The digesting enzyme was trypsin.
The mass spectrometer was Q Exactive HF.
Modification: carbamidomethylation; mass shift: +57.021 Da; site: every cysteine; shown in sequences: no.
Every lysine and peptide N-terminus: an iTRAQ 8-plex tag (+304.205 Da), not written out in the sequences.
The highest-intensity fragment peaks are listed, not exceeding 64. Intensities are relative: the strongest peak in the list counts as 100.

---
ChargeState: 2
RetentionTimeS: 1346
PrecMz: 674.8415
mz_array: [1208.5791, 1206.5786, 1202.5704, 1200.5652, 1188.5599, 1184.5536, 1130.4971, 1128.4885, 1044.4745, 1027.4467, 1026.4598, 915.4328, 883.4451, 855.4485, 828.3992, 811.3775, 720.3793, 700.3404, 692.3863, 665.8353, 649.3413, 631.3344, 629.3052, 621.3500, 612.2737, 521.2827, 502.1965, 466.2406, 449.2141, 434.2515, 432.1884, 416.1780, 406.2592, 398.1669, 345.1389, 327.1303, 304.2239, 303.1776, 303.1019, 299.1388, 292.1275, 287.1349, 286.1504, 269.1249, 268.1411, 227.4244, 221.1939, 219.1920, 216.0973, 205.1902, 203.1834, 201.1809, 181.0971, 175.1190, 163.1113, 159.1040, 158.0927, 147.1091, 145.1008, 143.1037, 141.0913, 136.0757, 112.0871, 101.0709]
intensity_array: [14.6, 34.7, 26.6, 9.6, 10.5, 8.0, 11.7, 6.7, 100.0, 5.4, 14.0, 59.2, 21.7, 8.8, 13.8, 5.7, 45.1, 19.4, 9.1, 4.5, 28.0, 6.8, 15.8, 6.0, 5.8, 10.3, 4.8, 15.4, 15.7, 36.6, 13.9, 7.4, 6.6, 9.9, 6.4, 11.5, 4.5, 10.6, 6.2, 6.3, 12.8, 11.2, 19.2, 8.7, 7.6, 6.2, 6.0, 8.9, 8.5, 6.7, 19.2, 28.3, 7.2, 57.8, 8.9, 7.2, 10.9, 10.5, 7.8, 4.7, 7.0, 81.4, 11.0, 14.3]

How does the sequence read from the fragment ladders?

A neutral mass of 1347.668 Da follows from the precursor at m/z 674.8415 with charge 2+.

We read the y series from the C-terminus, starting from water plus a proton (19.018):
y1 175.1190: +156.1012 = R
y2 303.1776: +128.0586 = Q
y3 466.2406: +163.0630 = Y
y4 629.3052: +163.0646 = Y
y5 700.3404: +71.0352 = A
y6 828.3992: +128.0588 = Q
y7 915.4328: +87.0336 = S
Delta (MH+ - last y): 433.24 = E with the terminal +304.21

Take a proton (1.007) as the start and read the b series from the N-terminus:
b1 434.2515: +433.2442 = E with the terminal +304.21
b2 521.2827: +87.0312 = S
b3 649.3413: +128.0586 = Q
b4 720.3793: +71.0380 = A
b5 883.4451: +163.0658 = Y
Beyond the last b ion, up to the whole peptide (MH+, less water): 447.22 = a gap, not read here

Record: peptide ESQAYYQR, matched; mass 1347.673 Da, calculated.

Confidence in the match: confident
Ions assigned: 101.0709 [Imm-Q], 112.0871 [Imm-R-NH3], 136.0757 [Imm-Y], 158.0927 [y1-NH3+], 175.1190 [y1+], 216.0973 [SQ internal], 269.1249 [SQA-H2O internal], 286.1504 [y2-NH3+], 287.1349 [SQA internal], 292.1275 [YQ internal], 303.1776 [y2+], 406.2592 [a1+], 434.2515 [b1+], 449.2141 [y3-NH3+], 466.2406 [y3+], 521.2827 [b2+], 612.2737 [y4-NH3+], 621.3500 [a3+], 629.3052 [y4+], 631.3344 [b3-H2O+], 649.3413 [b3+], 665.8353 [precursor-H2O++], 692.3863 [a4+], 700.3404 [y5+], 720.3793 [b4+], 811.3775 [y6-NH3+], 828.3992 [y6+], 855.4485 [a5+], 883.4451 [b5+], 915.4328 [y7+]